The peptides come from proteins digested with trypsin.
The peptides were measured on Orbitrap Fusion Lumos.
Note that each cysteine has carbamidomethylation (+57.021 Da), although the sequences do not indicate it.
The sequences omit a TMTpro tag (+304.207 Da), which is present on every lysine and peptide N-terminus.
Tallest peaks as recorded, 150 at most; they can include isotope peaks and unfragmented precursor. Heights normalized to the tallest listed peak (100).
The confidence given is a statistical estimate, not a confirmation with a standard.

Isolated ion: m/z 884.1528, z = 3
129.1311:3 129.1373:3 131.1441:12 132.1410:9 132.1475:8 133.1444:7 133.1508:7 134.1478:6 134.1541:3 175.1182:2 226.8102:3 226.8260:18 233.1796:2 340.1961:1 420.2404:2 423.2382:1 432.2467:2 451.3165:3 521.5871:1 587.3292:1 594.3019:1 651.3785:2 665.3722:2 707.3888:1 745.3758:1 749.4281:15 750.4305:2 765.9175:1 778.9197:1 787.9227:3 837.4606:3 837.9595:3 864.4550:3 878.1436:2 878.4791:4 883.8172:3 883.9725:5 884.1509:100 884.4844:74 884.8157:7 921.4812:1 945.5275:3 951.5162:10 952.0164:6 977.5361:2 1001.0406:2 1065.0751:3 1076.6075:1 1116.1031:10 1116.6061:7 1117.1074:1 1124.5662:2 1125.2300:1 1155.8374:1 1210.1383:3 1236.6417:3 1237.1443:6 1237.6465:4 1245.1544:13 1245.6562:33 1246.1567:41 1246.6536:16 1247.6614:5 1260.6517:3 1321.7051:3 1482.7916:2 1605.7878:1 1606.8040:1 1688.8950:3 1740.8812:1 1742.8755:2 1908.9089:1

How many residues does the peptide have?
22 residues.

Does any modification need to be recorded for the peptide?
No modification to report.

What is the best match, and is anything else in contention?
DSSLRVPNGVSGTVIDVQVFTR [confident]

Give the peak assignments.
- reporter, 129.1311
- reporter, 129.1373
- reporter, 131.1441
- reporter, 132.1410
- reporter, 132.1475
- reporter, 133.1444
- reporter, 133.1508
- reporter, 134.1478
- reporter, 134.1541
- y(1)+, 175.1182
- b(1)+, 420.2404
- y(3)+, 423.2382
- b(5)++, 432.2467
- b(8)++, 587.3292
- b(3)+, 594.3019
- b(10)++, 665.3722
- b(4)+, 707.3888
- y(6)+, 749.4281
- y(6)+ M+1, 750.4305
- b(13)-H2O++, 778.9197
- b(13)++, 787.9227
- b(14)++, 837.4606
- b(14)++ M+1, 837.9595
- y(7)+, 864.4550
- precursor-H2O+++, 878.1436
- precursor-H2O+++ M+1, 878.4791
- precursor+++, 884.1509
- precursor+++ M+1, 884.4844
- precursor+++ M+2, 884.8157
- b(6)-NH3+, 945.5275
- b(16)++, 951.5162
- b(16)++ M+1, 952.0164
- y(8)+, 977.5361
- b(17)++, 1001.0406
- b(18)++, 1065.0751
- y(9)+, 1076.6075
- y(21)++, 1116.1031
- y(21)++ M+1, 1116.6061
- y(21)++ M+2, 1117.1074
- y(12)+, 1321.7051
- y(16)+, 1688.8950

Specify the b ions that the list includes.
b1, b3, b4, b5, b8, b10, b13, b14, b16, b17 and b18.

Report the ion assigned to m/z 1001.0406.
m/z 1001.0406 is b(17)++: the first 17 residues (DSSLRVPNGVSGTVIDV), charge 2+.

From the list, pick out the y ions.
y1, y3, y6, y7, y8, y9, y12, y16 and y21.

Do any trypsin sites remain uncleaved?
Cleavage did not occur after R5; the total is 1.